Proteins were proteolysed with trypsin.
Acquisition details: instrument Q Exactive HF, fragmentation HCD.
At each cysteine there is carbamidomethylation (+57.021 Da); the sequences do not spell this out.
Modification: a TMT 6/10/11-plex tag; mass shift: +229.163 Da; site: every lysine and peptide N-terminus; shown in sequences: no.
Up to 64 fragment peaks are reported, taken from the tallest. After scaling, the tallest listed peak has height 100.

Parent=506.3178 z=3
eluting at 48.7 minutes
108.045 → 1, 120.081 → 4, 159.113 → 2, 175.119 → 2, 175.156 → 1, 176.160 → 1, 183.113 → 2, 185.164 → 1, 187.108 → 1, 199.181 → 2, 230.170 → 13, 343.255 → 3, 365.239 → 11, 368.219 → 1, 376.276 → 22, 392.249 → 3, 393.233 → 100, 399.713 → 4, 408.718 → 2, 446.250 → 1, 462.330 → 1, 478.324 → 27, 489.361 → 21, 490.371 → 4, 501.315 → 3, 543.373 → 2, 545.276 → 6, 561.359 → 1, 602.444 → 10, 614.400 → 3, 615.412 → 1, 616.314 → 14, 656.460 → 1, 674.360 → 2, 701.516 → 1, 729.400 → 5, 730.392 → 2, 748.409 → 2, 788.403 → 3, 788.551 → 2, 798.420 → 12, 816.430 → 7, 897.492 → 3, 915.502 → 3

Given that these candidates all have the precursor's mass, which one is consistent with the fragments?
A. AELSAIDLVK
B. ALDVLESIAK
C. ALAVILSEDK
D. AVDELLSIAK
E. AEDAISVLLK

E, i.e. AEDAISVLLK.

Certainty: 99%
Fragment annotation: 478.32 is y7-NH3(2+) | 376.28 is y1 | 489.36 is y2 | 616.31 is b4 | 230.17 is intact tag | 798.42 is b6-H2O | 602.44 is y3 | 816.43 is b6 | 545.28 is b3 | 729.40 is b5 | 915.50 is b7 | 897.49 is b7-H2O | 159.11 is internal SV-CO | 788.55 is y5 | 701.52 is y4 | 187.11 is internal SV